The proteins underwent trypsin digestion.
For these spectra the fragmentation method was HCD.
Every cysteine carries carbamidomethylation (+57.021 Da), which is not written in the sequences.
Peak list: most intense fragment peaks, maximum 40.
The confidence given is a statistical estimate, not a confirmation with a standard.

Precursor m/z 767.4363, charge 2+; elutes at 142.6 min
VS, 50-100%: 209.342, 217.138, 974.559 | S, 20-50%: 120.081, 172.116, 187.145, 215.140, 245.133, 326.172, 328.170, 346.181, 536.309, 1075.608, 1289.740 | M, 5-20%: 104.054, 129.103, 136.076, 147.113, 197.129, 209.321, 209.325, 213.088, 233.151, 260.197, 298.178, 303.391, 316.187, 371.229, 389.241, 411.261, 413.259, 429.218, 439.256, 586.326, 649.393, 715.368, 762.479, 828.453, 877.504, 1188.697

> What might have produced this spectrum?
MLTLTPDILFELK (confident, 99%)

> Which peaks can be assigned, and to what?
[(147.113, "y(1)+ +K"), (260.197, "y(2)+ +L"), (389.241, "y(3)+ +E"), (536.309, "y(4)+ +F"), (649.393, "y(5)+ +L"), (762.479, "y(6)+ +I"), (877.504, "y(7)+ +D"), (439.256, "y(7)++"), (974.559, "y(8)+ +P"), (1075.608, "y(9)+ +T"), (1188.697, "y(10)+ +L"), (1289.740, "y(11)+ +T"), (245.133, "b(2)+ +ML"), (346.181, "b(3)+ +T"), (129.103, "y(1)-H2O+"), (371.229, "y(3)-H2O+"), (328.170, "b(3)-H2O+"), (217.138, "a(2)+"), (187.145, "int LT-CO"), (197.129, "int LT-H2O"), (213.088, "int PD"), (215.140, "int LT"), (298.178, "int TLT-H2O"), (316.187, "int TLT"), (326.172, "int PDI"), (586.326, "int PDILF"), (715.368, "int PDILFE"), (104.054, "Imm-M"), (120.081, "Imm-F")]

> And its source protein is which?
Serine protease HTRA2, mitochondrial (HtrA2, Q9VFJ3), residues 329 to 341.

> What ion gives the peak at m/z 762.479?
m/z 762.479: y(6)+, the last 6 residues (ILFELK), charge 1+.

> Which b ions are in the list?
b2 and b3.